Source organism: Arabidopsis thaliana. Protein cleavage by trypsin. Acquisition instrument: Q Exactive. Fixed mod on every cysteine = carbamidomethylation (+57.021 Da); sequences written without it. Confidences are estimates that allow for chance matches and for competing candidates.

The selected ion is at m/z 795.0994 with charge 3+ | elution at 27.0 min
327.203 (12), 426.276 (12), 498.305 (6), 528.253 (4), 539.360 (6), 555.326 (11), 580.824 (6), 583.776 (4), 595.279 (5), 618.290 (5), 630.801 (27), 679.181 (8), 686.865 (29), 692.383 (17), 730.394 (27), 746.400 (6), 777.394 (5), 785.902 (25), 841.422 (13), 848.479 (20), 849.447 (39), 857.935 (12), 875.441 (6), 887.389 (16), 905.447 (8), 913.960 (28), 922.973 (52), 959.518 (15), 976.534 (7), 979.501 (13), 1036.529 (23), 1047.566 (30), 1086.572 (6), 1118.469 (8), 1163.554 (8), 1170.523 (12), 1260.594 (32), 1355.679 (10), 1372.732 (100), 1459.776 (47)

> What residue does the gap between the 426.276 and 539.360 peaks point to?
The spacing of 113.084 matches leucine or isoleucine (L/I), whose residue mass is 113.084.

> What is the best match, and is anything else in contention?
VLVNIEQQSPDIAQGVHGHLTK
Estimated confidence: high, 99%
Other contenders: none in contention

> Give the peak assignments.
327.203 int LVN, 426.276 b4, 498.305 y4, 539.360 b5, 555.326 y5, 580.824 y11^2+, 686.865 y13^2+, 692.383 y6, 730.394 y14^2+, 785.902 y15-17^2+, 848.479 y8, 849.447 y16-18^2+, 913.960 y17-18^2+, 922.973 y17^2+, 959.518 y9-17, 976.534 y9, 979.501 y18^2+, 1036.529 y19^2+, 1047.566 y10, 1372.732 y13, 1459.776 y14